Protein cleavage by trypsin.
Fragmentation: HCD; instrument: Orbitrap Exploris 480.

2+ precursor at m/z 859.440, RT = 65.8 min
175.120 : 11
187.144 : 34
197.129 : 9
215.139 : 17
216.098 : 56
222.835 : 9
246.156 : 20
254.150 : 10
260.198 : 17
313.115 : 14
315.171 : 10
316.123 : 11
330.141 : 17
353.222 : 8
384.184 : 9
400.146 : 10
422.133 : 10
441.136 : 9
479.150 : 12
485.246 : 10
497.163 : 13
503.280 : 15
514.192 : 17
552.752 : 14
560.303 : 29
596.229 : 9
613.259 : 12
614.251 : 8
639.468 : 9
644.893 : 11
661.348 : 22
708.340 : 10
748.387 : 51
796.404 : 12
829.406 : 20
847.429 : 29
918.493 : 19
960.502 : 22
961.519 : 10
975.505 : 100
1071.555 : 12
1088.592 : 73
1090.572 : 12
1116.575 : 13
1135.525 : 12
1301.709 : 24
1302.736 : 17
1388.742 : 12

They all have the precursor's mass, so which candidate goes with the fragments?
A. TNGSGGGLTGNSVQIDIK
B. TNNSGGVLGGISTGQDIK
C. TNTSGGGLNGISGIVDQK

B.

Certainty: firm, 99%
Peak assignments: 216.098: b2+ | 260.198: y2+ | 313.115: b3-NH3+ | 316.123: int. NNS | 330.141: b3+ | 400.146: b4-NH3+ | 503.280: y4+ | 514.192: b6-NH3+ | 560.303: y5+ | 613.259: b7-NH3+ | 661.348: y6+ | 748.387: y7+ | 918.493: y9+ | 975.505: y10+ | 1071.555: y11-NH3+ | 1088.592: y11+ | 1301.709: y14+ | 1388.742: y15+